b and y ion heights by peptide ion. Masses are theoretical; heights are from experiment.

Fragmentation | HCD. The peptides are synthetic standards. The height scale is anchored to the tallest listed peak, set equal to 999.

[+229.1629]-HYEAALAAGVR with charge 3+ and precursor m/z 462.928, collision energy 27
175.119 50 y1
237.145 10 y5^2
265.650 50 b2^2
293.687 40 y6^2
330.171 450 b3^2
331.209 150 y3
365.690 999 b4^2
367.229 220 b1
401.208 569 b5^2
402.246 380 y4
457.750 110 b6^2
473.283 699 y5
493.269 30 b7^2
530.292 70 b2
586.367 290 y6
657.404 150 y7
659.335 80 b3
728.441 130 y8
730.372 90 b4
801.409 270 b5
857.484 20 y9
914.493 20 b6

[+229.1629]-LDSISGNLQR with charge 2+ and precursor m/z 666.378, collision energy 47
175.119 969 y1
303.178 150 y2
343.254 280 b1
416.262 90 y3
458.281 999 b2
495.254 10 y9^2
530.305 30 y4
545.313 919 b3
587.326 80 y5
658.397 310 b4
674.358 140 y6
745.429 200 b5
787.442 60 y7
802.451 300 b6
874.474 420 y8
916.494 290 b7
989.501 90 y9
1029.578 10 b8

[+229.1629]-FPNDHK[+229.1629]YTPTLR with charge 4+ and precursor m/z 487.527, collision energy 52
175.119 400 y1
243.655 17 y4^2
288.203 67 y2
294.179 50 y5^2
377.239 999 b1
389.251 83 y3
420.714 33 b5^2
474.291 33 b2
486.303 250 y4
554.340 17 y7^2
587.351 50 y5
588.334 150 b3
703.361 383 b4
750.414 50 y6

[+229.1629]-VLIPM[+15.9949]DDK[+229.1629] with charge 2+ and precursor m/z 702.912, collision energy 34
329.239 529 b1
376.276 500 y1
425.713 80 y5^2
442.323 959 b2
491.303 290 y2
555.407 999 b3
606.330 60 y3
850.418 240 y5
914.522 20 b6
963.502 30 y6
1029.549 20 b7
1076.586 40 y7

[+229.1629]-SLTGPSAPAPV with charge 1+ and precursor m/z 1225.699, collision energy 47
215.139 490 y2
286.176 20 y3
317.202 999 b1
430.286 430 b2
531.334 280 b3
588.355 240 b4
685.408 30 b5
772.440 70 b6

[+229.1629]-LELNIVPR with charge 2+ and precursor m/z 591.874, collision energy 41
175.119 230 y1
272.172 390 y2
343.254 170 b1
371.240 70 y3
472.297 340 b2
484.324 60 y4
585.381 260 b3
598.367 60 y5
699.424 999 b4
711.451 180 y6
812.508 300 b5
840.494 130 y7
911.576 70 b6

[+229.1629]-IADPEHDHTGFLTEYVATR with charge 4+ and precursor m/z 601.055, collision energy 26
175.119 120 y1
223.640 70 y4^2
276.167 90 y2
305.171 80 y5^2
343.254 20 b1
347.204 619 y3
369.693 20 y6^2
415.874 30 b9^3
420.217 60 y7^2
434.881 60 b10^3
446.272 619 y4
476.759 30 y8^2
483.904 240 b11^3
504.253 40 b7^2
521.598 100 b12^3
529.318 509 b3
549.602 470 y14^3
555.281 210 b13^3
572.783 70 b8^2
598.295 250 b14^3
609.336 999 y5
623.307 40 b9^2
624.967 90 y16^3
651.817 150 b10^2
652.649 50 b15^3
725.352 819 b11^2
738.378 460 y6
755.414 60 b5
781.894 579 b12^2
823.900 260 y14^2
832.418 130 b13^2
839.426 390 y7
888.421 130 y15^2
896.939 519 b14^2
952.510 50 y8
978.470 160 b15^2

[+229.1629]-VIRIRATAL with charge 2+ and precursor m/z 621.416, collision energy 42
132.102 368 y1
203.139 356 y2
304.187 115 y3
329.239 999 b1
400.759 126 y7^2
434.308 700 b5^2
442.323 494 b2
457.301 115 y8^2
469.827 172 b6^2
520.351 390 b7^2
531.325 333 y5
555.869 896 b8^2
598.424 264 b3
644.409 459 y6
711.508 138 b4
800.510 161 y7
913.594 184 y8
1039.694 92 b7

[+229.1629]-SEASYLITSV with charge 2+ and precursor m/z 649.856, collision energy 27
118.086 30 y1
205.118 400 y2
306.166 330 y3
419.250 40 y4
517.282 30 b3
604.314 100 b4
767.377 699 b5
880.461 999 b6
993.545 569 b7
1094.593 120 b8

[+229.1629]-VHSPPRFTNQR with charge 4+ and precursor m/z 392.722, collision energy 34
175.119 110 y1
233.652 400 b2^2
277.168 130 b3^2
325.695 10 b4^2
329.239 490 b1
339.186 80 y8^3
411.222 40 y6^2
413.883 10 y10^3
417.220 50 y3
459.749 689 y7^2
466.298 250 b2
508.275 999 y8^2
518.268 40 y4
551.791 320 y9^2
553.330 40 b3
633.351 10 b9^2
665.337 60 y5

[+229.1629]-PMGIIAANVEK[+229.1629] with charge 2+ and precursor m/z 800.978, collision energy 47
327.223 70 b1
376.276 400 y1
458.263 400 b2
487.298 120 y7^2
505.318 160 y2
515.285 999 b3
604.387 70 y3
628.369 500 b4
718.430 40 y4
741.453 220 b5
789.467 40 y5
812.490 140 b6
860.504 40 y6
883.527 50 b7
973.588 20 y7
997.570 50 b8

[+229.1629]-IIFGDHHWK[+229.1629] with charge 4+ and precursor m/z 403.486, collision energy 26
279.496 30 y4^3
281.681 10 y2^2
336.845 50 y6^3
343.254 899 b1
350.211 240 y3^2
376.276 230 y1
385.868 150 y7^3
418.740 340 y4^2
456.338 999 b2
456.761 10 b6^2
476.254 80 y5^2
504.764 919 y6^2
525.290 20 b7^2
562.355 440 y2
578.298 679 y7^2
603.407 30 b3
699.414 180 y3
775.455 30 b5
912.514 30 b6

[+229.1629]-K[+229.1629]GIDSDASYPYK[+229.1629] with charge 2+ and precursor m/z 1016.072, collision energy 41
376.276 749 y1
479.266 60 y6^2
537.813 220 b6^2
539.339 100 y2
573.332 80 b7^2
587.428 360 b1
616.848 130 b8^2
636.392 999 y3
644.450 200 b2
757.534 90 b3
799.455 160 y4
872.561 490 b4
886.487 70 y5
957.524 140 y6
1074.620 390 b6
1145.657 60 b7
1159.583 60 y8
1232.689 110 b8
1395.752 40 b9

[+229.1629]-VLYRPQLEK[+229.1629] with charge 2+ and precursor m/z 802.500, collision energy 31
329.239 370 b1
376.276 769 y1
442.323 260 b2
505.318 110 y2
581.843 40 y7^2
605.386 130 b3
614.866 270 b8^2
618.402 110 y3
638.385 90 y8^2
746.461 110 y4
761.487 470 b4
843.514 999 y5
1099.682 60 b7
1162.678 150 y7
1228.725 509 b8
1275.762 310 y8